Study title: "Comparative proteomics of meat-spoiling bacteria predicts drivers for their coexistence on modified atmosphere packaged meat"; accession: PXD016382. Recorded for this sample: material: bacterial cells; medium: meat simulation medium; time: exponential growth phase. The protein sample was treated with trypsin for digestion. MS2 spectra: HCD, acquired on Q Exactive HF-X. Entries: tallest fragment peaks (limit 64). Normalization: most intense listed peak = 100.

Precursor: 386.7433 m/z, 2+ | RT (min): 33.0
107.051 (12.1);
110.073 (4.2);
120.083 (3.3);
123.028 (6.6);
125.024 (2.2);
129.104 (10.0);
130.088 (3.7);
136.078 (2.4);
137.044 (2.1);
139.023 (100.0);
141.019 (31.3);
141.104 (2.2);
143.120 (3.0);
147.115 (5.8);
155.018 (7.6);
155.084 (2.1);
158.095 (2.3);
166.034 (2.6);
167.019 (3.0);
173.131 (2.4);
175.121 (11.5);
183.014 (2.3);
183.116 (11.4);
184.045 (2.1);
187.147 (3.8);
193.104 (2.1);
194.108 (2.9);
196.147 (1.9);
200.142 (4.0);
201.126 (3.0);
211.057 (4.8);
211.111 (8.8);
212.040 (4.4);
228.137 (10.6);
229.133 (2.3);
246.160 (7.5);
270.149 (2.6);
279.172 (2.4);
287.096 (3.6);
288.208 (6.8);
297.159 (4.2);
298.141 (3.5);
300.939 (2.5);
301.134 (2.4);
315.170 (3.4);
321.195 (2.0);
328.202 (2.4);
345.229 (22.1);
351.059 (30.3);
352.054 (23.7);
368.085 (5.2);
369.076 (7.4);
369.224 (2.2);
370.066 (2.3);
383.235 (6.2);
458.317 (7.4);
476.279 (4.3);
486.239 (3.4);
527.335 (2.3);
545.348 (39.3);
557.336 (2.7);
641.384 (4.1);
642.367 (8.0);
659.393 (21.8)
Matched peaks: y1-NH3 = 158.095, y1 = 175.121, a2 = 200.142, b2-NH3 = 211.111, b2 = 228.137, y2-NH3 = 229.133, y2 = 246.160, b3-H2O = 297.159, b3-NH3 = 298.141, b3 = 315.170, y6-H2O++ = 321.195, y3-NH3 = 328.202, y3 = 345.229, y4 = 458.317, y5-H2O = 527.335, y5 = 545.348, y6-H2O = 641.384, y6-NH3 = 642.367, y6 = 659.393
Top candidate: LNSLVAR
Probability: 99%
Molecular formula: C33H61N11O10
Monoisotopic mass: 771.4603 Da
Precursor mass error: +15.2 ppm
Intensity explained: 32%
Bonds covered: 6 of 6
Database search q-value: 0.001
Protein: Signal recognition particle receptor FtsY (ftsY, A0A1D2KXM9)
Observed mass: 771.472 Da
Residues the ladder does not order: none